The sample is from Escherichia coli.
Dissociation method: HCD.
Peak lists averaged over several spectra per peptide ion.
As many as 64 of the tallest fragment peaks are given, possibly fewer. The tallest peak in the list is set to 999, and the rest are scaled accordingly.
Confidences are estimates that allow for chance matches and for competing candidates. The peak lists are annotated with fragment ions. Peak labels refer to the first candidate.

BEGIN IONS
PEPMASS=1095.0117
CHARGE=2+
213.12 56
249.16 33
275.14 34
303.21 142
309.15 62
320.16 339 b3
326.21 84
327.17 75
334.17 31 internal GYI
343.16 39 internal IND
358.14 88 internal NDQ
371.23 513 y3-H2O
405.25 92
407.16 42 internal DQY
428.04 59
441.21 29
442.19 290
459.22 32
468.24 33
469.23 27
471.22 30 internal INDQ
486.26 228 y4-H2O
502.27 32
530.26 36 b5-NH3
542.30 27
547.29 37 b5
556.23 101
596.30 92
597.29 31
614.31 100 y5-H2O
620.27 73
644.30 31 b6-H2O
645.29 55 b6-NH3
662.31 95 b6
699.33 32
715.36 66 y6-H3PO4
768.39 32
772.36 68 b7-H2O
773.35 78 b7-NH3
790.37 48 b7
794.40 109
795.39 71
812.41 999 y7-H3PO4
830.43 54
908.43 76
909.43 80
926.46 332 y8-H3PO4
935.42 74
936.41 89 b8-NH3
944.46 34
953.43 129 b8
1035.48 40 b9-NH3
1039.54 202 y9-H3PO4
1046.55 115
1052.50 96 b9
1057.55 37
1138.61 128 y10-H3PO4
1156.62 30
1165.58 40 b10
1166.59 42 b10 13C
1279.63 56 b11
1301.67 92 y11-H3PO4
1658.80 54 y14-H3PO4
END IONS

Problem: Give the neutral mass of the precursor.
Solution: 2188.009 Da; that is (m/z − 1.00728) times 2.

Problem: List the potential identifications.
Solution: VGYINDQYVLNPT[Phospho]QDELK
Conf.: 99%

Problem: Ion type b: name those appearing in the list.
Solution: b3, b5, b6, b7, b8, b9, b10 and b11.